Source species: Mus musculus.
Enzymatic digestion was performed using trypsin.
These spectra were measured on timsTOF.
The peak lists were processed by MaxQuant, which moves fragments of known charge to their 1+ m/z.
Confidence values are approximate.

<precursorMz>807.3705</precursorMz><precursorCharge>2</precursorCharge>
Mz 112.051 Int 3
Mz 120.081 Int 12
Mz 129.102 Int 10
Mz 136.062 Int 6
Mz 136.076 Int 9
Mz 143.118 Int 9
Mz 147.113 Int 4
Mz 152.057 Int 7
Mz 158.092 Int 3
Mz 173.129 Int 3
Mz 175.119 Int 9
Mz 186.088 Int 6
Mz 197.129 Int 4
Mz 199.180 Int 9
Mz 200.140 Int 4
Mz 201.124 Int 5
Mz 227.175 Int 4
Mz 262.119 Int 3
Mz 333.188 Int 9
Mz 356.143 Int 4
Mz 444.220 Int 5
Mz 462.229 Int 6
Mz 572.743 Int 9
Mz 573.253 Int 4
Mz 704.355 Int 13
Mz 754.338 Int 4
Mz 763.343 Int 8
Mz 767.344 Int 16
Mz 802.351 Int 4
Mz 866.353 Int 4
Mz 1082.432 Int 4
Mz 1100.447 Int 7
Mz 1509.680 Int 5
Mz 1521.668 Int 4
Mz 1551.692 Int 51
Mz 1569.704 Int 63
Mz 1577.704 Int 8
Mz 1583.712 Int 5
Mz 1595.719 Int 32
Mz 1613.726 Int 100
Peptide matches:
1. ILGADTSVDLEETGR with a calcium ion in place of two protons (+37.947 Da) (unlocalised) [40%]
Measured neutral mass: 1612.726 Da
Ions assigned: 1613.726 = precursor | 704.355 = y6 | 333.188 = y3 | 199.180 = a2 | 175.119 = y1 | 462.229 = y4 | 444.220 = y4-H2O | 227.175 = b2 | 802.351 = y7-NH3 | 158.092 = y1-NH3